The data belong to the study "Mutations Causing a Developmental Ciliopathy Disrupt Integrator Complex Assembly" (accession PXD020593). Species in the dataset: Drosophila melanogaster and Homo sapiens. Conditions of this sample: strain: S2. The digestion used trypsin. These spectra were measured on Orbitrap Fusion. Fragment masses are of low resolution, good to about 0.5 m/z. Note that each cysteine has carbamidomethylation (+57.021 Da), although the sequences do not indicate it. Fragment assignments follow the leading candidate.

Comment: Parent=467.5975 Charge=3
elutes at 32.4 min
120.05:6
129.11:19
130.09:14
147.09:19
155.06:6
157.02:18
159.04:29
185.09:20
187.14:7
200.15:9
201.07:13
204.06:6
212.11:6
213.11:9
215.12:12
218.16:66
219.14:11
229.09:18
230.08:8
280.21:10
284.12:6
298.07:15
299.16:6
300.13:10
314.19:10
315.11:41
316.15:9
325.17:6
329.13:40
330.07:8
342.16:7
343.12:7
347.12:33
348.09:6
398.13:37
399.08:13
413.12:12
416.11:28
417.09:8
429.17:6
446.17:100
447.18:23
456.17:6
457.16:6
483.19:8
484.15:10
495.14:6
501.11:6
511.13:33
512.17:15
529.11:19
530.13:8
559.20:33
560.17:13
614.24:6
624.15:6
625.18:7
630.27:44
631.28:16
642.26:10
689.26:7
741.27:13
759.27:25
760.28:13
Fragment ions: 129.11 -> y1-H2O, 147.09 -> y1, 159.04 -> imm W, 200.15 -> y2-H2O, 201.07 -> y2-NH3, 218.16 -> y2, 280.21 -> y5 2+, 298.07 -> b2-NH3, 315.11 -> b2, 347.12 -> y3, 398.13 -> b3-H2O, 399.08 -> b3-H2O isotope, 416.11 -> b3, 417.09 -> b3 isotope, 429.17 -> y4-NH3, 446.17 -> y4, 447.18 -> y4 isotope, 511.13 -> b4-H2O, 512.17 -> b4-H2O isotope, 529.11 -> b4, 530.13 -> b4 isotope, 559.20 -> y5, 560.17 -> y5 isotope, 625.18 -> b5-NH3, 630.27 -> y6, 631.28 -> y6 isotope, 642.26 -> b5, 759.27 -> y7, 760.28 -> y7 isotope
Rank 1: WQTLIEAIVEAK (very high)
PTMs: none | Calculated mass: 1399.7711 Da | Cleavages seen: 10 of 11 | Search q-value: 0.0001 | Protein match: Small ribosomal subunit protein eS1 (RpS3A, P55830) | Location: 120-131 | Measured neutral mass: 1399.771 Da